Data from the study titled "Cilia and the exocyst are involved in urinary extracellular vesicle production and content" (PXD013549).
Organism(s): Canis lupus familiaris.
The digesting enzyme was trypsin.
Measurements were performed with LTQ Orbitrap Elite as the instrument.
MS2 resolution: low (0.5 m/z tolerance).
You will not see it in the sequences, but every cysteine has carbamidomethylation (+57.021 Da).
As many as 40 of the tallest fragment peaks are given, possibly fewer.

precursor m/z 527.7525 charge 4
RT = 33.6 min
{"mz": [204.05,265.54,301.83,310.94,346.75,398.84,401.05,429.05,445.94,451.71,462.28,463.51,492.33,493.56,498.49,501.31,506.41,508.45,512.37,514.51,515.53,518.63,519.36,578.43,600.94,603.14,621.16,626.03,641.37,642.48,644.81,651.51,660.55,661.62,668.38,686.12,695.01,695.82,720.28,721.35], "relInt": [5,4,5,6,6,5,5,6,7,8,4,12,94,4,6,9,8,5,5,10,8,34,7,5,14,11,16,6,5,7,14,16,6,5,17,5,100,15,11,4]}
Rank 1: KACCTVSTSQELHKDTSR (99%)
Molecular formula: C83H142N28O32S2; Theoretical neutral mass: 2106.9786 Da; Error: +1.1 ppm; Share of listed intensity explained: 33%; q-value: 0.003; Residues the ladder does not order: K1-T5, S9-R18
Ions assigned: 600.94 = y10^2; 651.51 = y11^2; 695.01 = y12^2; 621.16 = b5; 720.28 = b6; 603.14 = b5-H2O; 721.35 = b6 iso1